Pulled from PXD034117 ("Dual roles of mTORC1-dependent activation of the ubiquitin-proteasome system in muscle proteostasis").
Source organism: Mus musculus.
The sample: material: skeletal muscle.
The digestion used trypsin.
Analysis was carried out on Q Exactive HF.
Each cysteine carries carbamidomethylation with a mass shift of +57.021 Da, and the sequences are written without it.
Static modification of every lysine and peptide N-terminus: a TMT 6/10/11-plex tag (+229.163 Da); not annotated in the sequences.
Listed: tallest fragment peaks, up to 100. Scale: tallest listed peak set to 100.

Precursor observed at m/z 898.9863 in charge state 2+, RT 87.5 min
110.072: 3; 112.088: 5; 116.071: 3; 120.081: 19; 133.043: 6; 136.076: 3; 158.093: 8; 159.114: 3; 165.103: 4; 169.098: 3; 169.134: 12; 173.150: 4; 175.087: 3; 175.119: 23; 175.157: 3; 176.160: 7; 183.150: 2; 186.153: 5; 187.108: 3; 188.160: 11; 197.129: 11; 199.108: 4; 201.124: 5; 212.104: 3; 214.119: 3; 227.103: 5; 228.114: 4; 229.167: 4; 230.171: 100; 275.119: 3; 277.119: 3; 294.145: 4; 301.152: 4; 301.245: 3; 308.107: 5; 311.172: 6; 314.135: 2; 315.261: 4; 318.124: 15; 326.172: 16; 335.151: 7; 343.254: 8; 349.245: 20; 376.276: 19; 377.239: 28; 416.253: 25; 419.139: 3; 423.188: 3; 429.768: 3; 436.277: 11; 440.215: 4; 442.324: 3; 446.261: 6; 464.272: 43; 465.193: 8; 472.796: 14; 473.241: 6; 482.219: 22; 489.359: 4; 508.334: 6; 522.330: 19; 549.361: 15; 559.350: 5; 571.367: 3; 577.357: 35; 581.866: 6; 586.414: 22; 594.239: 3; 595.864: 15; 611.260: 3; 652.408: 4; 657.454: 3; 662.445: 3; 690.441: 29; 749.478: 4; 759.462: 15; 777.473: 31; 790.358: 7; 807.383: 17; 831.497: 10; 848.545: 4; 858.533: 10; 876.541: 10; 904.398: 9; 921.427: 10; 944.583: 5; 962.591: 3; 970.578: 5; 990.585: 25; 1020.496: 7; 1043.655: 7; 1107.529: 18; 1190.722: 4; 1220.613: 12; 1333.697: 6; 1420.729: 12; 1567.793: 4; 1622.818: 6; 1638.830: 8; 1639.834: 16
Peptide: FSLLSVNPVEFCR
Match probability: 0.99
Mods: only the fixed ones | Chemical formula: C79[13C]4H130N19[15N]O22S | Theoretical neutral mass: 1795.9494 Da | Precursor mass error: +4.8 ppm | Intensity explained: 69% | Source protein: Protein angel homolog 2 (Angel2, Q8K1C0) | Position in protein: 263-275 | Species: Mus musculus | Observed mass: 1795.958 Da | Stretches of unproven order: P8-V9
What each peak is:
y1 175.119
y2 335.151
y3 482.219
y4 611.260
y6 807.383
y7 921.427
y8 1020.496
y9 1107.529
y10 1220.613
y11 1333.697
y12 1420.729
b1 377.239
b2 464.272
b3 577.357
b4 690.441
b5 777.473
b6 876.541
b7 990.585
y1-NH3 158.093
y2-NH3 318.124
y3-NH3 465.193
y4-NH3 594.239
y6-NH3 790.358
y7-NH3 904.398
b2-H2O 446.261
b3-H2O 559.350
b5-H2O 759.462
b6-H2O 858.533
a1 349.245
a2 436.277
a3 549.361
a4 662.445
a5 749.478
a6 848.545
a7 962.591
internal SV-CO 159.114
internal SV-H2O 169.098
internal PV-CO 169.134
internal SV 187.108
internal PV 197.129
internal SL 201.124
internal NP 212.104
internal VN 214.119
internal EF 277.119
internal SVN 301.152
internal FC 308.107
internal VNP 311.172
internal PVE 326.172
internal NPVE 440.215
internal PVEF 473.241
R-NH3 immonium 112.088
F immonium 120.081
C(cam) immonium 133.043
tag ion 230.171